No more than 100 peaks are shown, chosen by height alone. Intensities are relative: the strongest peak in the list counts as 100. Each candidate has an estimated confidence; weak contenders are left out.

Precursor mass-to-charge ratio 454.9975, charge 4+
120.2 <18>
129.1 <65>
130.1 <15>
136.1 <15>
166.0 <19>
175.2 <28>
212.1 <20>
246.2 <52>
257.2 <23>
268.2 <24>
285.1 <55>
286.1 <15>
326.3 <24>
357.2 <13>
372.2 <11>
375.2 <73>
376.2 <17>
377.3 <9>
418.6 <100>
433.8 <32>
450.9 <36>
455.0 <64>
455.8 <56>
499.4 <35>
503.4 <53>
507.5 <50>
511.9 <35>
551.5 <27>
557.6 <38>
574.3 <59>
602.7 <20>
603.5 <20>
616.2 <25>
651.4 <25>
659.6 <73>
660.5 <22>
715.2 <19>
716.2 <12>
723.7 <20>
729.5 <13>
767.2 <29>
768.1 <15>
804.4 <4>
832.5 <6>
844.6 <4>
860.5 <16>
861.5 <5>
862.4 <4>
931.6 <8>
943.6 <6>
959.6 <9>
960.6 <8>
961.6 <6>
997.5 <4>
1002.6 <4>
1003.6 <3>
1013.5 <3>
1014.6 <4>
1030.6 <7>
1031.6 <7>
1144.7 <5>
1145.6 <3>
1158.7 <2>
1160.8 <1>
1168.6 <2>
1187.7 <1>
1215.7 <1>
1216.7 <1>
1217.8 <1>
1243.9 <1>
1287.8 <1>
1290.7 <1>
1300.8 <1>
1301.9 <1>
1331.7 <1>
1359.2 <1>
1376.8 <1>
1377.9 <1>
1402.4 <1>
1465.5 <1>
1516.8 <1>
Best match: FHSQLMRLMVAKEAR
Probability: 99%
Could also be: nothing close
Modified residues: none | Elemental formula: C79H133N25O20S2 | Matched intensity: 45% | Backbone bonds with an ion: 12 of 14 | Source protein: Signal recognition particle 9 kDa protein (SRP9, P49458) | Taxon: Homo sapiens | Observed mass: 1815.961 Da | Residues the ladder does not order: M6-L8
Peaks accounted for:
y(11)++	659.6
y(3)	375.2
y(5)	574.3
b(2)	285.1
y(4)	503.4
y(2)	246.2
b(8)++	507.5
y(14)+++	557.6
y(13)+++	511.9
y(13)++	767.2
y(1)	175.2
a(2)	257.2
y(10)++	602.7
y(12)++	723.7
immonium F	120.2
y(3) isotope	376.2
y(3)-H2O	357.2
b(3)	372.2
b(9)	1144.7
y(7)	804.4
b(8)	1013.5
b(9) isotope	1145.6

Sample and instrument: The analysed material came from Homo sapiens. Sample details: strain: HEK293T; material: cells; extract: GFP-Trap immunoprecipitate, on-bead tryptic digest. For digestion, trypsin was used. Acquired on Orbitrap Fusion with HCD. Fragments were measured at unit resolution, so match them within 0.5 m/z.